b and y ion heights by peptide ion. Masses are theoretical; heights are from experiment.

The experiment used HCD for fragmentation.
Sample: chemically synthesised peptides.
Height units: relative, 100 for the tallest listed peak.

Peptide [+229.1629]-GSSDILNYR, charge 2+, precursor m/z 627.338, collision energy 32
175.119=26 y1
287.192=5 b1
338.182=7 y2
374.224=4 b2
452.225=3 y3
461.256=2 b3
565.309=5 y4
576.283=100 b4
678.393=76 y5
689.367=52 b5
793.420=3 y6
802.451=30 b6
880.452=4 y7
916.494=36 b7
967.484=6 y8
1079.557=16 b8

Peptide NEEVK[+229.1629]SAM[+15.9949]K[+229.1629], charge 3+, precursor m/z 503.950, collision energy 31
244.093=76 b2
262.159=7 y2^2+
297.678=5 y3^2+
341.194=2 y4^2+
373.135=50 b3
376.276=45 y1
415.234=9 b5^2+
458.750=3 b6^2+
494.269=3 b7^2+
519.823=100 y5^2+
523.311=85 y2
569.357=53 y6^2+
594.348=27 y3
633.878=62 y7^2+
681.380=52 y4
698.400=6 y8^2+
829.462=3 b5

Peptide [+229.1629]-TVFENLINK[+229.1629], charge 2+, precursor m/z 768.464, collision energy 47
331.218=100 b1
376.276=26 y1
430.286=56 b2
490.319=30 y2
577.355=26 b3
603.403=12 y3
706.397=30 b4
716.487=4 y4
820.440=32 b5
830.530=2 y5
933.524=7 b6
959.572=1 y6

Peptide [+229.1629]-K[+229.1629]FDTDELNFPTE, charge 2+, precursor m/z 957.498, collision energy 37
148.060=6 y1
249.108=41 y2
346.161=59 y3
493.229=9 y4
587.428=19 b1
597.824=100 b6^2+
654.366=41 b7^2+
711.387=68 b8^2+
734.497=4 b2
784.922=4 b9^2+
849.523=17 b3
950.571=2 b4
1065.598=21 b5
1194.641=13 b6
1307.725=5 b7
1421.768=14 b8

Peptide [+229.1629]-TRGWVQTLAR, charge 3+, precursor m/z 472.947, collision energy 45
175.119=100 y1
244.163=12 b2^2+
246.156=16 y2
272.674=7 b3^2+
331.218=13 b1
344.211=2 y6^2+
359.240=11 y3
365.714=12 b4^2+
415.248=18 b5^2+
460.288=23 y4
479.277=29 b6^2+
487.319=3 b2
529.801=6 b7^2+
544.340=5 b3
586.343=1 b8^2+
588.346=26 y5
687.415=17 y6
730.420=6 b4
829.488=7 b5
873.494=7 y7
930.516=14 y8
957.547=5 b6
1058.594=3 b7

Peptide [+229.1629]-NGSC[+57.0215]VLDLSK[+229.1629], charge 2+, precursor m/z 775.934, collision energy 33
344.213=35 b1
376.276=50 y1
401.235=13 b2
463.308=37 y2
488.267=15 b3
576.392=100 y3
648.297=25 b4
691.419=31 y4
747.366=31 b5
804.503=29 y5
860.450=20 b6
903.571=9 y6
975.477=74 b7
1063.602=8 y7
1088.561=13 b8
1150.634=5 y8
1175.593=11 b9
1207.655=14 y9

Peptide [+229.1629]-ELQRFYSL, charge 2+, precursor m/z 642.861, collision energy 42
132.102=20 y1
219.134=36 y2
359.213=93 b1
378.732=69 b4^2+
452.266=13 b5^2+
472.297=100 b2
533.798=9 b6^2+
577.314=12 b7^2+
600.355=58 b3
685.367=11 y5
813.425=22 y6
926.509=27 y7

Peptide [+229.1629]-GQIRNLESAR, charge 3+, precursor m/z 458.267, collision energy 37
175.119=76 y1
246.156=13 y2
287.192=12 b1
333.188=65 y3
342.721=33 b4^2+
399.743=24 b5^2+
415.250=100 b2
423.233=3 y7^2+
456.285=24 b6^2+
462.231=50 y4
479.775=7 y8^2+
520.806=65 b7^2+
528.334=33 b3
564.322=59 b8^2+
575.315=35 y5
599.841=28 b9^2+
689.358=56 y6

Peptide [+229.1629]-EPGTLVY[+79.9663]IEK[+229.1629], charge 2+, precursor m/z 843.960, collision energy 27
359.213=100 b1
376.276=30 y1
456.266=2 b2
505.318=5 y2
513.287=3 b3
614.335=8 b4
618.402=5 y3
664.857=35 y9^2+
727.419=5 b5
826.487=11 b6
861.432=8 y4
960.500=6 y5
1069.517=4 b7
1073.584=6 y6
1311.644=7 b9
1328.706=43 y9

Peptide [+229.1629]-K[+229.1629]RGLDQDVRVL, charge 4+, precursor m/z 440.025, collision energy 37
132.102=6 y1
231.170=3 y2
248.515=5 b2^3+
267.522=3 b3^3+
294.218=3 b1^2+
305.216=3 b4^3+
343.559=100 b5^3+
372.268=1 b2^2+
386.245=7 b6^3+
400.779=3 b3^2+
424.587=67 b7^3+
457.321=7 b4^2+
457.610=5 b8^3+
486.340=50 y4
514.834=15 b5^2+
578.864=2 b6^2+
601.367=8 y5
636.377=12 b7^2+
685.911=2 b8^2+
729.425=11 y6
844.452=1 y7

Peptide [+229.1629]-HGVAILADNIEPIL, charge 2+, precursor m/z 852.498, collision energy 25
245.186=8 y2
342.239=100 y3
367.229=3 b1
446.284=3 b7^2+
471.281=12 y4
503.798=12 b8^2+
523.319=5 b3
560.819=52 b9^2+
594.356=7 b4
617.361=35 b10^2+
681.883=53 b11^2+
707.440=12 b5
730.409=23 b12^2+
786.951=11 b13^2+
820.524=11 b6
891.561=7 b7
1006.588=8 b8
1120.631=9 b9
1233.715=19 b10
1362.758=77 b11